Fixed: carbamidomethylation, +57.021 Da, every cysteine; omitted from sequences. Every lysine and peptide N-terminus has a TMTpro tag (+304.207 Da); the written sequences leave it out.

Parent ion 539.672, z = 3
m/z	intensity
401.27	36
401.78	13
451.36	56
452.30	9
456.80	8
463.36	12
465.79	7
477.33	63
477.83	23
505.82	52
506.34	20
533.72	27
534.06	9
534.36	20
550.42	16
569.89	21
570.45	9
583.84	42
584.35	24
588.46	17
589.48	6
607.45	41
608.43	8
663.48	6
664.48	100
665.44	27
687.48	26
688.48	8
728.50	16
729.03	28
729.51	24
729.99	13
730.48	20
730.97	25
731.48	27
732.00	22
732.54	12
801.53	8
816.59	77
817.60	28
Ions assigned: 401.27 -> y5++ | 451.36 -> y1 | 452.30 -> y1 isotope | 465.79 -> y6++ | 477.33 -> b6++ | 505.82 -> b7++ | 550.42 -> y2 | 570.45 -> b3-H2O | 583.84 -> b9++ | 588.46 -> b3 | 607.45 -> y3 | 608.43 -> y3 isotope | 664.48 -> y4 | 665.44 -> y4 isotope | 687.48 -> b4 | 688.48 -> b4 isotope | 801.53 -> y5 | 816.59 -> b5 | 817.60 -> b5 isotope
Top hit: IGLVEHGGVK [0.99]
Modifications: only the fixed ones
Monoisotopic mass: 1615.9907 Da
Backbone bonds with an ion: 7 of 9
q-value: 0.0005
Neutral mass: 1615.994 Da
Order not shown by the fragments: I1-L3

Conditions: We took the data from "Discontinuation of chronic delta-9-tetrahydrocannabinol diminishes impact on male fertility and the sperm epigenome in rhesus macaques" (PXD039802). Species sampled: Macaca mulatta. Proteins were cut into peptides with trypsin. Instrument used: Orbitrap Fusion. Fragments were measured at unit resolution, so match them within 0.5 m/z.